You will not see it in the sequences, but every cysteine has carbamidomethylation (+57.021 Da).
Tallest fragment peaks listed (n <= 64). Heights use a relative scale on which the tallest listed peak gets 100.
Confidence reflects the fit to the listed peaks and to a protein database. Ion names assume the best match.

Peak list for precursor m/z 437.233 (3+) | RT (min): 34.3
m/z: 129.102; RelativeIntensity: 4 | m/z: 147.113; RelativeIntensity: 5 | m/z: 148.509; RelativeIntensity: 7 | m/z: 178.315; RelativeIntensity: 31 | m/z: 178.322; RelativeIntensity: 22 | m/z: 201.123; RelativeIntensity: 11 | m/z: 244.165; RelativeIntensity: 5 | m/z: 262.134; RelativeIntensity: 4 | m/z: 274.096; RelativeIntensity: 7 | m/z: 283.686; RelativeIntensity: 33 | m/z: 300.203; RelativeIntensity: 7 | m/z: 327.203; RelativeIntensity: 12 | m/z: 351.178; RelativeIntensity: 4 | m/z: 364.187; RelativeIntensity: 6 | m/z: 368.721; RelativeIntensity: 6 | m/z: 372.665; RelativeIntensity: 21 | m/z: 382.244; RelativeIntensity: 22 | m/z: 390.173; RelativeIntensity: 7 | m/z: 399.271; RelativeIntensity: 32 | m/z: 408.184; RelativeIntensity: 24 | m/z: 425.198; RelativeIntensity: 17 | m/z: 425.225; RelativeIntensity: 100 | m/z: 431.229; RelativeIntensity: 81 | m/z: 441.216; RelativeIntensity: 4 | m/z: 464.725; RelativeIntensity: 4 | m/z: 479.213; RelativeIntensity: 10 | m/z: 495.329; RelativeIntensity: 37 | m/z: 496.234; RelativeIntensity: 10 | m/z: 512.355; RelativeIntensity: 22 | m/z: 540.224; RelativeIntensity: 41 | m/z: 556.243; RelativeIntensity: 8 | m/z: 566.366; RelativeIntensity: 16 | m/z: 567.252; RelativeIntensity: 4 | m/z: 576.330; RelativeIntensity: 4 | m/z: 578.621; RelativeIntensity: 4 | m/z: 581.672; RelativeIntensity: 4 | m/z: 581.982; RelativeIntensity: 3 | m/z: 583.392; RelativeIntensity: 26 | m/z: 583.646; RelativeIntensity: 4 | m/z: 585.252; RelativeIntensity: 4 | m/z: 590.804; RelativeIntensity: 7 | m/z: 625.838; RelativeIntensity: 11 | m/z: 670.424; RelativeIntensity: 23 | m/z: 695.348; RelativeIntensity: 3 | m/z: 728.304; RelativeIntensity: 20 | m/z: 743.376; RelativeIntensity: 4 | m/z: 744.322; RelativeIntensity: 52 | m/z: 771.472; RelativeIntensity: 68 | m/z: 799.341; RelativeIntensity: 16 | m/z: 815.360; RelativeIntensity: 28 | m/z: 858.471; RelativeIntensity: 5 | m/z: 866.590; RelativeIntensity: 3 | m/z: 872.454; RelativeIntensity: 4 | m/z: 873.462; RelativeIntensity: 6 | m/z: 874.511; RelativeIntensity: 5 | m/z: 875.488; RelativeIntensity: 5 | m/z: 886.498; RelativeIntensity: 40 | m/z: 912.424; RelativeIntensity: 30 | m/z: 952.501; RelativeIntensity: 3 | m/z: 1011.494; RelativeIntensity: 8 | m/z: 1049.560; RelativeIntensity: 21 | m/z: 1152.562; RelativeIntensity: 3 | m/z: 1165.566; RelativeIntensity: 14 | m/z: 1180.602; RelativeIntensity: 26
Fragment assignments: 431.229 is prec-H2O^3 | 771.472 is c8 | 744.322 is y6 | 540.224 is z4 | 886.498 is c9 | 495.329 is b5 | 283.686 is b6^2 | 399.271 is c4 | 912.424 is z8 | 815.360 is y7 | 583.392 is c6 | 1180.602 is c11 | 408.184 is y7^2 | 670.424 is c7 | 512.355 is c5 | 382.244 is b4 | 372.665 is y6^2 | 1049.560 is c10 | 728.304 is z6 | 425.198 is z3 | 799.341 is z7 | 566.366 is b6 | 1165.566 is z11 | 327.203 is b7^2 | 556.243 is y4 | 1011.494 is z9 | 300.203 is c3 | 590.804 is c11^2 | 368.721 is b8-H2O^2 | 147.113 is y1 | 129.102 is y1-H2O | 464.725 is y8^2 | 262.134 is z2 | 441.216 is y3
Candidate: KGPVIASTDYMK (prob. 99%)
Modifications: none
Formula: C58H96N14O18S
Share of listed intensity explained: 72%
Backbone bonds with an ion: 10 of 11
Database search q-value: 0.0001
Neutral mass: 1308.677 Da

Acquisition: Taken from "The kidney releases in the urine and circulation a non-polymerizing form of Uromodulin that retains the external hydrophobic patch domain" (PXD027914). Sample details: organism: Homo sapiens; method: Orbitrap Fusion Lumos, trypsin digest, EThcD. Proteolytic enzyme: trypsin. Precursor fragmentation: EThcD.